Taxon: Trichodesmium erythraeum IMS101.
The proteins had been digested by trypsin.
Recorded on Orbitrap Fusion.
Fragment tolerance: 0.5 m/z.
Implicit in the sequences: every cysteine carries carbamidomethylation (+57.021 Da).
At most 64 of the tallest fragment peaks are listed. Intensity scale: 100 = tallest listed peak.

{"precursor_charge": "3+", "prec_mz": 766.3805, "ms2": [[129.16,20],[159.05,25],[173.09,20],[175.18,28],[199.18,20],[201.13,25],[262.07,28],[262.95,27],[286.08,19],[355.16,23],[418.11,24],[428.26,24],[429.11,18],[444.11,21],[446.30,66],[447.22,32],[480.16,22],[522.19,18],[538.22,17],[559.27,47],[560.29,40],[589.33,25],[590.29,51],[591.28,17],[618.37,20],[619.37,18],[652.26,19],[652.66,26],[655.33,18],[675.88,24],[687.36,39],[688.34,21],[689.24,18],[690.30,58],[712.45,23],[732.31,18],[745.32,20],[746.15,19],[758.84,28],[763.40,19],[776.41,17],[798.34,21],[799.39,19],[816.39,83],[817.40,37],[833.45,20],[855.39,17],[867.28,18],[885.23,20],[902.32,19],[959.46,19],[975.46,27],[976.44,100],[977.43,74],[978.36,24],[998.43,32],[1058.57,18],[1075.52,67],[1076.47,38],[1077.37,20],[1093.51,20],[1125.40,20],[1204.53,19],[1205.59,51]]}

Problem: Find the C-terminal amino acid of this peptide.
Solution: Arginine, i.e. R.

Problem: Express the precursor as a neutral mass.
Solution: 2296.120 Da, obtained as 3 × (m/z − 1.00728).

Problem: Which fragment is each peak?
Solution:
| m/z | ion |
|---|---|
| 175.18 | y1 +R |
| 446.30 | y4 +GTL |
| 559.27 | y5 +L |
| 687.36 | y6 +Q |
| 816.39 | y7 +E |
| 976.44 | y8 +C |
| 1204.53 | y10 +EV |
| 262.07 | b2 +M[+15.9949]N |
| 590.29 | b5 +TNL |
| 833.45 | b7 +KD |
| 1093.51 | b9 +FL |
| 428.26 | y4-H2O |
| 652.26 | b11-H2O^2 |
| 690.30 | a6 |
| 538.22 | y9^2 or b9-H2O^2 |
| 1075.52 | y9 or y18^2 |
| 591.28 | b5 13C |
| 688.34 | y6 13C |
| 817.40 | y7 13C |
| 977.43 | y8 13C |

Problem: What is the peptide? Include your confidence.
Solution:
1) M[+15.9949]NTNLKDFLEVCEQLGTLR (confidence 99%)

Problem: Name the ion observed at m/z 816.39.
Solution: The signal at m/z 816.39 corresponds to y7, namely the last 7 residues (EQLGTLR), charge 1+.

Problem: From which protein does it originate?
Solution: Heme utilization protein HuvX (Tery_2539, Q111T3), residues 1 to 19.

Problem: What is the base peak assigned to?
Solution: m/z 976.44: y8, the last 8 residues (CEQLGTLR), charge 1+.